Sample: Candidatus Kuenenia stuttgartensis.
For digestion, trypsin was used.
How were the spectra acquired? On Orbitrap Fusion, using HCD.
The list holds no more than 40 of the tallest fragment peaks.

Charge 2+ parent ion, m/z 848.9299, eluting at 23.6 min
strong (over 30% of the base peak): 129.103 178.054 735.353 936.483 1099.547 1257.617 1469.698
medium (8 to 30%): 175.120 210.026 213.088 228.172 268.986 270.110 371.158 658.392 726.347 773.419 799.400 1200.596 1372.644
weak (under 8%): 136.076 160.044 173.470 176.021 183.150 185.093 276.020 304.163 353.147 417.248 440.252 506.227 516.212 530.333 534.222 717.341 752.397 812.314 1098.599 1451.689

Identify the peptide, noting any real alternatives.
VKPDGTYYDQLLER (0.99)

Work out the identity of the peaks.
136.076 = imm(Y) | 175.120 = y1 | 185.093 = internal PD-28 | 213.088 = internal PD | 228.172 = b2 | 270.110 = internal PDG | 304.163 = y2 | 371.158 = internal PDGT | 417.248 = y3 | 440.252 = b4 | 530.333 = y4 | 534.222 = internal PDGTY | 658.392 = y5 | 726.347 = y12-18^2 | 735.353 = y12^2 | 773.419 = y6 | 799.400 = y13^2 | 936.483 = y7 | 1099.547 = y8 | 1200.596 = y9 | 1257.617 = y10 | 1372.644 = y11 | 1451.689 = y12-18 | 1469.698 = y12

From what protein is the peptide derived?
Putative hydroxylamine oxidoreductase hao (hao, Q1Q5N7, Kuenenia stuttgartiensis), residues 92 to 105.